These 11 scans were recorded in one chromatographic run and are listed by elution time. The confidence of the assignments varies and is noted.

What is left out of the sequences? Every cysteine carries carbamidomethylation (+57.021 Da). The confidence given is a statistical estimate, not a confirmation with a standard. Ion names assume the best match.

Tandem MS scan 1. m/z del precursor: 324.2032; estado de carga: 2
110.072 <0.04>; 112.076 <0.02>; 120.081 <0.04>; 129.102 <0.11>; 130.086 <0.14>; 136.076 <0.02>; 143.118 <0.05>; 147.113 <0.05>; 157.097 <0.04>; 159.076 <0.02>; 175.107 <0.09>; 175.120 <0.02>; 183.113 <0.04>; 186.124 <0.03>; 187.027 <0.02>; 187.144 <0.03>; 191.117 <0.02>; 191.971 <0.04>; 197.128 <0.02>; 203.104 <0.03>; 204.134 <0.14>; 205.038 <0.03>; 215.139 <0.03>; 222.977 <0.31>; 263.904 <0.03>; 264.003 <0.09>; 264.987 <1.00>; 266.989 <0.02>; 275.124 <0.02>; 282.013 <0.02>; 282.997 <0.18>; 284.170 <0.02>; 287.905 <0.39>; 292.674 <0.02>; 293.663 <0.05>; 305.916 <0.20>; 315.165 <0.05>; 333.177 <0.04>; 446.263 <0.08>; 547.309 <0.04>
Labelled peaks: none
Likeliest peptide: unassigned
Measured neutral mass: 646.392 Da

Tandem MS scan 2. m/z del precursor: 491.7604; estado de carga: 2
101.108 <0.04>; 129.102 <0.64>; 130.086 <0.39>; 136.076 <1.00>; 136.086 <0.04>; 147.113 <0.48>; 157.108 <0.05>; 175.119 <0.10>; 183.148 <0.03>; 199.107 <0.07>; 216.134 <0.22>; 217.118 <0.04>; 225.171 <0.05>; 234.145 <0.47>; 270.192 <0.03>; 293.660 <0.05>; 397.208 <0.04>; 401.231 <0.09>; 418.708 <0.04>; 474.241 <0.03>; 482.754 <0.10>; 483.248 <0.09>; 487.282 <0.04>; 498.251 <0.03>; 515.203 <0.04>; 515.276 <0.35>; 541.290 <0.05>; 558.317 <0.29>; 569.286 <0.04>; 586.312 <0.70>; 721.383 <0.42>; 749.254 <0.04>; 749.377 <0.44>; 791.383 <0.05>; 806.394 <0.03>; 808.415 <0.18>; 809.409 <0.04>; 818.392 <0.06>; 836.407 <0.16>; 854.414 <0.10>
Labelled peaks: 136.08 imm Y | 586.31 b5 | 129.10 y1-H2O | 147.11 y1 | 234.15 y2 | 749.38 b6 | 721.38 a6 | 130.09 y1-NH3 | 515.28 b4 | 558.32 a5 | 216.13 y2-H2O | 808.42 a7 | 836.41 b7 | 482.75 precursor-H2O++ | 483.25 precursor-NH3++ | 401.23 b3 | 818.39 b7-H2O | 293.66 b5++ | 101.11 imm K | 397.21 y3 | 418.71 b7++ | 217.12 y2-NH3 | 487.28 a4 | 569.29 b5-NH3 | 498.25 b4-NH3 | 270.19 b2
Likeliest peptide: RLMNAYSK
Certainty: 99%
Measured neutral mass: 981.506 Da

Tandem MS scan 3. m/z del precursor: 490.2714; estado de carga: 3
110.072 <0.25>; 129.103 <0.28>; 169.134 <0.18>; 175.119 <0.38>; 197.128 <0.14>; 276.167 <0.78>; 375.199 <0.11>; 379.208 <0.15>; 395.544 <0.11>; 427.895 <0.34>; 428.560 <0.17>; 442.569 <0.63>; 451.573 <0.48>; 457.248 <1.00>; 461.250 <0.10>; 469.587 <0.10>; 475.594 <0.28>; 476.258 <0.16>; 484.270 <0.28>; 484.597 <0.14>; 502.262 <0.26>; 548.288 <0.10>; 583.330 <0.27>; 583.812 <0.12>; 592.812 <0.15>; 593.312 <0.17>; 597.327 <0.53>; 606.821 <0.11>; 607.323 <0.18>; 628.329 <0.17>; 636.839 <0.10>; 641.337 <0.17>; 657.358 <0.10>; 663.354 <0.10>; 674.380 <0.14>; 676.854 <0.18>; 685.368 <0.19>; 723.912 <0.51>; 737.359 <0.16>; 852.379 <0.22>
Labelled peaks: none
Likeliest peptide: not identified
Measured neutral mass: 1467.792 Da

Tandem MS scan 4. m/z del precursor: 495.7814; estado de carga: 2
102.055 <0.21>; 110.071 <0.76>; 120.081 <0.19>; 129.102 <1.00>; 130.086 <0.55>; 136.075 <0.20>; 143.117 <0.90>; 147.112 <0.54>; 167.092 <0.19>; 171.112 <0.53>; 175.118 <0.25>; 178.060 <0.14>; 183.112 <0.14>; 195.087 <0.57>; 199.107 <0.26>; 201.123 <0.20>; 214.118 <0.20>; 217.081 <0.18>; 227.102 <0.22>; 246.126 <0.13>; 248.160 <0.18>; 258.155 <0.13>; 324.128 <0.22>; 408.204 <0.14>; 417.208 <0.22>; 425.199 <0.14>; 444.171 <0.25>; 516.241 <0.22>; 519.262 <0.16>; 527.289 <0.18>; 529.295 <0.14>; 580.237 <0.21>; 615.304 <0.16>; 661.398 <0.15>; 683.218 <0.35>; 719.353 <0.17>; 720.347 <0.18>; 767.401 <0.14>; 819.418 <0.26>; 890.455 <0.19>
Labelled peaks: none
Likeliest peptide: unassigned
Measured neutral mass: 989.548 Da

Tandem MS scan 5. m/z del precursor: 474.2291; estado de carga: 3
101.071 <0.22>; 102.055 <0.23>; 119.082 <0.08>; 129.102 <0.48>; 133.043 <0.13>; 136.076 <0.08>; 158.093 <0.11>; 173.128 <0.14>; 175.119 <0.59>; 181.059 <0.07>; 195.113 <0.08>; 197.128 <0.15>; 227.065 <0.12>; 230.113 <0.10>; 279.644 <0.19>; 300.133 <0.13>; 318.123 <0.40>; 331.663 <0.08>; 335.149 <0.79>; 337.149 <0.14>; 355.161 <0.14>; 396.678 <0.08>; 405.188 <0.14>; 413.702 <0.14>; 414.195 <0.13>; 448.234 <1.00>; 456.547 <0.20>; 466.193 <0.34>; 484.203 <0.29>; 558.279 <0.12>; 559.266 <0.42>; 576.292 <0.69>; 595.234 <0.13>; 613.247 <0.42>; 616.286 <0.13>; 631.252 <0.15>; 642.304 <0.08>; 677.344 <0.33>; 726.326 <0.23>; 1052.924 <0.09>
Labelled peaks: none
Likeliest peptide: none found
Measured neutral mass: 1419.665 Da

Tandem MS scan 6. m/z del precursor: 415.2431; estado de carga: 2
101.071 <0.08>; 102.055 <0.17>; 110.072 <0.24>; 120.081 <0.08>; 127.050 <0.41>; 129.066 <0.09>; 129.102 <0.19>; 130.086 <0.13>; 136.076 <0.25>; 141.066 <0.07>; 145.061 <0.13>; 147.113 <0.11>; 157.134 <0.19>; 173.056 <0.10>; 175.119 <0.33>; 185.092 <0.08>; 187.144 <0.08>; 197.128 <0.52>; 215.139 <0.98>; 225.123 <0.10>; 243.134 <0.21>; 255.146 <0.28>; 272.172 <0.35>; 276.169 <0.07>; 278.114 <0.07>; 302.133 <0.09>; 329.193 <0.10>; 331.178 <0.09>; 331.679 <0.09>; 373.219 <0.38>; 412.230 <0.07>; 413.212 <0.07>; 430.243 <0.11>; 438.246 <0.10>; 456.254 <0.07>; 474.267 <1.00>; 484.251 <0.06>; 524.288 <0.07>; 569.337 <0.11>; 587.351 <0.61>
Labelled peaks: 474.27 y4 | 215.14 a2 | 587.35 y5 | 373.22 y3 | 272.17 y2 | 175.12 y1 | 255.15 y2-NH3 | 243.13 b2 | 102.06 a1 | 569.34 y5-H2O | 225.12 b2-H2O | 456.25 y4-H2O
Likeliest peptide: ELLTTPR
Certainty: 95%
Measured neutral mass: 828.472 Da

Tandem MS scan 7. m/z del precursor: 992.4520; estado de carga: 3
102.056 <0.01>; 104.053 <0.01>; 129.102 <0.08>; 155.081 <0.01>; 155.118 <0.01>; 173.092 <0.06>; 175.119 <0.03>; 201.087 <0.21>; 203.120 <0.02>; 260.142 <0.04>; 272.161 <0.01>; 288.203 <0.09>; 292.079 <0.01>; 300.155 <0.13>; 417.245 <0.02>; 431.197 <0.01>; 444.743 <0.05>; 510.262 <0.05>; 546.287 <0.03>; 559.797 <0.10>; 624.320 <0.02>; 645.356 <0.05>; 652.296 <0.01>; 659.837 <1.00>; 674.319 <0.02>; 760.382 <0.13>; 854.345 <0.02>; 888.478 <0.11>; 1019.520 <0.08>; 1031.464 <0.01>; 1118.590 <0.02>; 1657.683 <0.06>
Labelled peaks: none
Likeliest peptide: no confident match
Measured neutral mass: 2974.334 Da

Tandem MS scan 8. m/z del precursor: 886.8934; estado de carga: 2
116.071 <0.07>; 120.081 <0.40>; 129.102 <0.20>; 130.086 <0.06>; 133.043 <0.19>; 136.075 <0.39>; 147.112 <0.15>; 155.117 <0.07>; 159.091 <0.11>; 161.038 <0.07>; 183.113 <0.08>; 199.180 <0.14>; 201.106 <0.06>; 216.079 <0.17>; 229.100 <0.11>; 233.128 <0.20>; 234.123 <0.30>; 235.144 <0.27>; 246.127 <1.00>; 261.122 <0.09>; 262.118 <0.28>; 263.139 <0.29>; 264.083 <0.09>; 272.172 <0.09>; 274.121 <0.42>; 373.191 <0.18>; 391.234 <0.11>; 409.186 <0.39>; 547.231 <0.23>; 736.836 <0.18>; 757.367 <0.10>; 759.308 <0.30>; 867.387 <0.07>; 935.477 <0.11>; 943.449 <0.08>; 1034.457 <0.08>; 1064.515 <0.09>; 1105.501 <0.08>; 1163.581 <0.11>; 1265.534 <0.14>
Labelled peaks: none
Likeliest peptide: no confident match
Measured neutral mass: 1771.772 Da

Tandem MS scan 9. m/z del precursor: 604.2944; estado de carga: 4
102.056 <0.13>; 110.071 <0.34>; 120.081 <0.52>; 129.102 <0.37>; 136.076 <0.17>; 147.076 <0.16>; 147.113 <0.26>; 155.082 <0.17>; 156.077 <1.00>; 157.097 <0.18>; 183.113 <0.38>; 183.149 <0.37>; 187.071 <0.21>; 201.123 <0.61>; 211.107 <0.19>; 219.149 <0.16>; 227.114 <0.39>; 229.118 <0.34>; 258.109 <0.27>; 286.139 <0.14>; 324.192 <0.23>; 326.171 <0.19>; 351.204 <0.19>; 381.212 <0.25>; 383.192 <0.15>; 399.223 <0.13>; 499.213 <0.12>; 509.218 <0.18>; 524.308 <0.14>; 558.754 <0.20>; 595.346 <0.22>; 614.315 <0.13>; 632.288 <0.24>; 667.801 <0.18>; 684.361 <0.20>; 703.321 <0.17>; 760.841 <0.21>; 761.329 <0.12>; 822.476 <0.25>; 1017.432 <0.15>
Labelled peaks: none
Likeliest peptide: no peptide assigned
Measured neutral mass: 2413.148 Da

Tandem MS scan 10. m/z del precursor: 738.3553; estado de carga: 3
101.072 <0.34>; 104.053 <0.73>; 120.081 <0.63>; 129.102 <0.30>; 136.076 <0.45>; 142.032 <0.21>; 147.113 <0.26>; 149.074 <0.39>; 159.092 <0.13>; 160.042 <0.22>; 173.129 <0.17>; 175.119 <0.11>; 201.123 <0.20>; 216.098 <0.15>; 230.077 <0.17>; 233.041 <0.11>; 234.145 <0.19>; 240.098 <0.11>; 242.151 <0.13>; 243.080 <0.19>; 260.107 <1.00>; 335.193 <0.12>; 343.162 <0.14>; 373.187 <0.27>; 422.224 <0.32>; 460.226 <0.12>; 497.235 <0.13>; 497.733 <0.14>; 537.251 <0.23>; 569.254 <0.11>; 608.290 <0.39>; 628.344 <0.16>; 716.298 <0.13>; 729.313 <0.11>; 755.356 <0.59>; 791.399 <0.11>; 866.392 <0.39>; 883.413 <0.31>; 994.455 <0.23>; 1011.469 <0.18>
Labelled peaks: none
Likeliest peptide: unassigned
Measured neutral mass: 2212.044 Da

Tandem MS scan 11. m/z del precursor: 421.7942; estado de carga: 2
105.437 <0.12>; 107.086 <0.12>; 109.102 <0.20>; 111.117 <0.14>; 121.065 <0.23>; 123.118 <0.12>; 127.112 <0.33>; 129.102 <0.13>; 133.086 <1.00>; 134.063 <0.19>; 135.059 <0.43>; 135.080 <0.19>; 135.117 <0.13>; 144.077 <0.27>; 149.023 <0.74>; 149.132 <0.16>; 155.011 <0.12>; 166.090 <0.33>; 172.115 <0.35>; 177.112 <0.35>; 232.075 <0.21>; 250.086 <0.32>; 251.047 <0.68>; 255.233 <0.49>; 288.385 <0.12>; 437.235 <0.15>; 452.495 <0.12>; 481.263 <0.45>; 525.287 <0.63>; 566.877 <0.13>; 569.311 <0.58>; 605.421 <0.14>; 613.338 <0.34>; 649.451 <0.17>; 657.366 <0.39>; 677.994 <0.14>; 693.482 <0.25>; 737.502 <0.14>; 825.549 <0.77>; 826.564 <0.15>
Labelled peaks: none
Likeliest peptide: no peptide assigned
Measured neutral mass: 841.574 Da

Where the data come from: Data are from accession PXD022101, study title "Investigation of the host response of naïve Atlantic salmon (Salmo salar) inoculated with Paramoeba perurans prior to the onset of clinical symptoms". Sample: Salmo salar. Recorded for this sample: material: blood serum. The peptides result from digestion with trypsin. The measurements used Q Exactive as the mass spectrometer and HCD for fragmentation.